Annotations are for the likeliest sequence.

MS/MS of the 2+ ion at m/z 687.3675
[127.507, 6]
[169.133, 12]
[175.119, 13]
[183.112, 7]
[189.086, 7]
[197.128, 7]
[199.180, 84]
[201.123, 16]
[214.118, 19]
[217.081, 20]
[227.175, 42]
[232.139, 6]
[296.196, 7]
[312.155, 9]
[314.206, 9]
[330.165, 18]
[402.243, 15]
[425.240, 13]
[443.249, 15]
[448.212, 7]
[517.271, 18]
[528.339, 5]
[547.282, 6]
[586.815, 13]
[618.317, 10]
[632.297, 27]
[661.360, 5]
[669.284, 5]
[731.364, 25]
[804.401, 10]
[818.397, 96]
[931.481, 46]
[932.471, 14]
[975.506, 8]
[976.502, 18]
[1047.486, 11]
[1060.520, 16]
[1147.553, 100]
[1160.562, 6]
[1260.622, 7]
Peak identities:
175.12: y1 +R
402.24: y3 +QV
517.27: y4 +D
632.30: y5 +D
731.36: y6 +V
818.40: y7 +S
931.48: y8 +L
1060.52: y9 +E
1147.55: y10 +S
227.18: b2 +LL
314.21: b3 +S
443.25: b4 +E
296.20: b3-H2O
425.24: b4-H2O
199.18: a2
183.11: internal LS-H2O
189.09: internal SE-CO
201.12: internal LS
217.08: internal SE
312.16: internal LSE-H2O
330.17: internal LSE
Call: LLSELSVDDQVR
ID confidence: 0.99
Modifications: none | Formula: C58H100N16O22 | Monoisotopic mass: 1372.7198 Da | Mass error: +0.5 ppm | Share of listed intensity explained: 77% | Order not fixed by the main ion series: Q10-V11

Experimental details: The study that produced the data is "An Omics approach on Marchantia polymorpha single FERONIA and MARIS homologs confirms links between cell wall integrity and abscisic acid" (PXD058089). Source organism: Marchantia polymorpha. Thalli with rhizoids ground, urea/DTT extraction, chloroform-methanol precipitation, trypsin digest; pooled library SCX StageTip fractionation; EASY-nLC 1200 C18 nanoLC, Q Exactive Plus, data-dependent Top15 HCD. Sample conditions: run type: fraction series; material: thallus with rhizoids; pooled conditions: Tak-1, Tak-2, Mpfer-1, Mpmri-1; extract: strong cation exchange fractionation; fraction: SCX fraction 6. Peptides were produced with trypsin as the protease. Instrument = Q Exactive Plus; fragmentation = HCD.